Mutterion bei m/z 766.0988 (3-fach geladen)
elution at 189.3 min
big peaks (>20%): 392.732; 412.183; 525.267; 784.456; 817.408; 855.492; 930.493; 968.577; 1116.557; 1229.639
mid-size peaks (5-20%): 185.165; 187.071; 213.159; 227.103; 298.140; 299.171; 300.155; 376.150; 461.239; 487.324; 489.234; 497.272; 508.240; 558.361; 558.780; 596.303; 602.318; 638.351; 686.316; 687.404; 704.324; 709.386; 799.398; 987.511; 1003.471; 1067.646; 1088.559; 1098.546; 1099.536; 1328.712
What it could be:
1) IPDYLSQLGELVLAPEANIIK: confident, 98%
Mods: none | Calculated mass: 2295.2726 Da | Intensity explained: 90% | Backbone bonds with an ion: 13 of 20 | Protein match: Isocitrate dehydrogenase [NADP] (icd, Q8KFH5) | Protein positions: 63-83 | Neutral mass: 2295.275 Da | Order taken from the database: I1-Y4, S6-Q7, N18-K21
Fragment ions:
185.165: LV-CO internal
187.071: GE internal
213.159: LV internal
227.103: PE internal
298.140: APE internal
299.171: QLG internal
300.155: LGE internal
376.150: PDY internal
392.732: y7++
412.183: PEAN internal
461.239: a4
487.324: y4
489.234: b4
525.267: PEANI internal
558.361: y5
602.318: b5
638.351: PEANII internal
687.404: y6
704.324: PDYLSQ internal
784.456: y7
799.398: b7-H2O
817.408: b7
855.492: y8
930.493: b8
968.577: y9
987.511: b9
1067.646: y10
1088.559: a10
1098.546: b10-H2O
1099.536: b10-NH3
1116.557: b10
1229.639: b11
1328.712: b12

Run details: The sample was sourced from Chlorobaculum tepidum TLS. Experimental condition: material: whole cell lysate; time: 40 hours post incubation. Cleavage enzyme: trypsin. Fragmented by HCD.